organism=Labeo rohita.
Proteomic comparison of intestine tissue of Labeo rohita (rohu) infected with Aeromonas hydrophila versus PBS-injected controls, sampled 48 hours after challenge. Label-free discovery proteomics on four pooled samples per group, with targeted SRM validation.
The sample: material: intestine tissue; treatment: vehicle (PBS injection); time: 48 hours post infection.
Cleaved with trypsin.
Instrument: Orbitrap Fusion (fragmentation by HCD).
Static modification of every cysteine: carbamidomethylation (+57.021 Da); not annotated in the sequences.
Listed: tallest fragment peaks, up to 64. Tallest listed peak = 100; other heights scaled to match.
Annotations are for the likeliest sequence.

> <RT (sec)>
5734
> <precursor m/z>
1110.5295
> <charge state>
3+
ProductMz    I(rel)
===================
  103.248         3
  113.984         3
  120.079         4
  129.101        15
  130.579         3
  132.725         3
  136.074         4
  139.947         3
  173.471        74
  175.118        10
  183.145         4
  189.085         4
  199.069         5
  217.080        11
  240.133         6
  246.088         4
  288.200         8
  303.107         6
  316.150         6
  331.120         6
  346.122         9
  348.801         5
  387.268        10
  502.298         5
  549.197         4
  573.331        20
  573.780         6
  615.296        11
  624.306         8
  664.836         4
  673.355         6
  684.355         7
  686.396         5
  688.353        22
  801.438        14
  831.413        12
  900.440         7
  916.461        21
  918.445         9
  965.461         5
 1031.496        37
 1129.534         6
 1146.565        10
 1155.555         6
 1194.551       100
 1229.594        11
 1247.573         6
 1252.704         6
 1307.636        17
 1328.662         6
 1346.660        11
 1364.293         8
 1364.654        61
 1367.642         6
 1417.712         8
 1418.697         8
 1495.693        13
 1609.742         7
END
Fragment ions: 1194.551 [y10] | 1364.654 [y12] | 1031.496 [y9] | 688.353 [y6] | 916.461 [y8] | 573.331 [y5] | 1307.636 [y11] | 801.438 [y7] | 1495.693 [y13] | 831.413 [b7] | 1346.660 [b12] | 615.296 [b11-H2O++] | 217.080 [b2] | 1229.594 [b11-H2O] | 175.118 [y1] | 387.268 [y3] | 1146.565 [b10] | 346.122 [b3] | 918.445 [b8] | 624.306 [b11++] | 288.200 [y2] | 1417.712 [b13] | 1609.742 [y14] | 900.440 [b8-H2O] | 684.355 [b6] | 573.780 [b10++] | 1129.534 [b10-NH3] | 316.150 [SID internal] | 331.120 [SEN internal] | 1328.662 [b12-H2O] | 303.107 [NMG internal] | 502.298 [y4] | 199.069 [b2-H2O] | 664.836 [b12-H2O++] | 136.074 [imm(Y)] | 246.088 [NM internal] | 189.085 [a2] | 120.079 [imm(F)]
First choice: TDEKPLFSIDTVASSENMGIYDDIDADVLR [very strong, 99%]
Mods: none; Molecular formula: C143H225N35O54S; Explained intensity: 75%; Protein's organism: Labeo rohita; Neutral mass: 3328.567 Da